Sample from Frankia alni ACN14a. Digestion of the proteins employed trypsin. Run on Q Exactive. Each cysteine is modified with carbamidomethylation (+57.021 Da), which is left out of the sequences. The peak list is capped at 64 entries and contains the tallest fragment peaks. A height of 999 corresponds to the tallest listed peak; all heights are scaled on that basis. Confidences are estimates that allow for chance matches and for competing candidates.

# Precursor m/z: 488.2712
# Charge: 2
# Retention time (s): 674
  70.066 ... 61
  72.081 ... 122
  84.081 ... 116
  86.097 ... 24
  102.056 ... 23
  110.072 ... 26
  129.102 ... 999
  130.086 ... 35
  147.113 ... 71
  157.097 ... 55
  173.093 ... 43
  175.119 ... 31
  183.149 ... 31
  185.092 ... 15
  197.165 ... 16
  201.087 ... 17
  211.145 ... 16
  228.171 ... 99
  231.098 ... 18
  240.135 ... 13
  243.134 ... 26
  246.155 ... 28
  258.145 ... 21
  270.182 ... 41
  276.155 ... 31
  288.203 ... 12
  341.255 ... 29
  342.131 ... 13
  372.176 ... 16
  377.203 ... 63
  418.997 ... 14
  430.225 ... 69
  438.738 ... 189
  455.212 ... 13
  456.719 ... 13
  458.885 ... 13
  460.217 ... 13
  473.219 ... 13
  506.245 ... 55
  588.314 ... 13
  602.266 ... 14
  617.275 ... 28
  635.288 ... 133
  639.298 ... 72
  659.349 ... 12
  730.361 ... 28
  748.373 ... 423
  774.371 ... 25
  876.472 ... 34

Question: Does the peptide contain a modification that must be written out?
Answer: No.

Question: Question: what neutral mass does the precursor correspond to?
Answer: 974.528 Da, obtained as 2 × (m/z − 1.00728).

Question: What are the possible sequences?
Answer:
- VKIEETEK, probability 0.99

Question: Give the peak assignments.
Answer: 129.102 [y1-H2O]; 748.373 [y6]; 438.738 [y7^2]; 635.288 [y5]; 72.081 [V immonium]; 84.081 [K-NH3 immonium]; 228.171 [b2]; 147.113 [y1]; 430.225 [y7-NH3^2]; 377.203 [y3]; 506.245 [y4]; 130.086 [y1-NH3]; 876.472 [y7]; 276.155 [y2]; 341.255 [b3]; 730.361 [y6-H2O]; 617.275 [y5-H2O]; 243.134 [internal IE]; 86.097 [L/I immonium]; 102.056 [E immonium]; 258.145 [y2-H2O]; 231.098 [internal ET]; 211.145 [b2-NH3]; 372.176 [internal IEE]

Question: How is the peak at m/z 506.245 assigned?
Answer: The signal at m/z 506.245 corresponds to y4, namely the last 4 residues (ETEK), charge 1+.

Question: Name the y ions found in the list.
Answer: y1, y2, y3, y4, y5, y6 and y7.

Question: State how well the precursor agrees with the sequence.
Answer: Computed m/z 488.2715, giving -0.6 ppm error.